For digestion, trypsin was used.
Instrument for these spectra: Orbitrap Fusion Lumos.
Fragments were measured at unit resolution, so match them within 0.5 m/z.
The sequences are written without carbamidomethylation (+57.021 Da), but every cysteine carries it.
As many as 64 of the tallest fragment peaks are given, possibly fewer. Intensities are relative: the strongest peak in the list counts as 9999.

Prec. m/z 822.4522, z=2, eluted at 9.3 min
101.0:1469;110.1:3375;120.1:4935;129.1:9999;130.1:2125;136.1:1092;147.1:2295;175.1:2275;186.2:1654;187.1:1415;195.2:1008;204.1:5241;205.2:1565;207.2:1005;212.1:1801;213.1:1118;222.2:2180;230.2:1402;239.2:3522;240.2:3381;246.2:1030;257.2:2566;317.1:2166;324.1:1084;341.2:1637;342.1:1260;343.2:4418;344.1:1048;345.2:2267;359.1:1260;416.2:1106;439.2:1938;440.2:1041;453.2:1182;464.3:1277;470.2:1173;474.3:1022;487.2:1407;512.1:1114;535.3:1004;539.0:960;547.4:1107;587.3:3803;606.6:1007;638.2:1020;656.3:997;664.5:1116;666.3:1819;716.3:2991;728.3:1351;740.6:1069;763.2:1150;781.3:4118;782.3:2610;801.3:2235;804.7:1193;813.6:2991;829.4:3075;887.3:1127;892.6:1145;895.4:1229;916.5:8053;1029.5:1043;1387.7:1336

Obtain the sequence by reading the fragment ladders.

For precursor m/z 822.4522 and charge 2+: neutral mass 1642.890 Da.

y ladder, starting at 19.018 for water plus a proton, read from the C-terminus:
y1 175.1: +156.1 = R
y2 246.2: +71.1 = A
y3 345.2: +99.0 = V
y4 474.3: +129.1 = E
y5 587.3: +113.0 = L/I
y6 716.3: +129.0 = E
y7 829.4: +113.1 = L/I
y8 916.5: +87.1 = S
y9 1029.5: +113.0 = L/I
y? 1387.7: +358.2 = an unread stretch
Gap between the last y ion and the whole peptide (MH+): 256.2 = maybe K/Q + K/Q

b ladder, read from the N-terminal end, beginning with a proton (1.007):
b2 257.2: +256.2 = maybe K/Q + K/Q
b4 487.2: +230.0 = possibly D + D, or E + T, or M + V (order not shown)
b6 728.3: +241.1 = possibly K/Q + L/I (order not shown)

The complement of y 1029.5 lies 128.2 from b 487.2: K/Q

Together the steps give [gap 256.2][gap 230.0](K/Q)LSLELEVAR, with each open stretch written as its mass. I and L are not distinguished.

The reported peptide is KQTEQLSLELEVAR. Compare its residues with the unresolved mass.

256.2 Da is KQ, whose residues add up to 256.154.
230.0 Da is TE, whose residues add up to 230.090.
Total: 1642.889 Da calculated, 1642.890 Da from the precursor.

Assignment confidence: high
Identified fragments:
101.0 a1
175.1 y1
239.2 b2-H2O
246.2 y2
257.2 b2
341.2 b3-NH3
345.2 y3
470.2 b4-NH3
474.3 y4
487.2 b4
587.3 y5
716.3 y6
728.3 b6
813.6 precursor-H2O++
829.4 y7
916.5 y8
1029.5 y9
1387.7 y12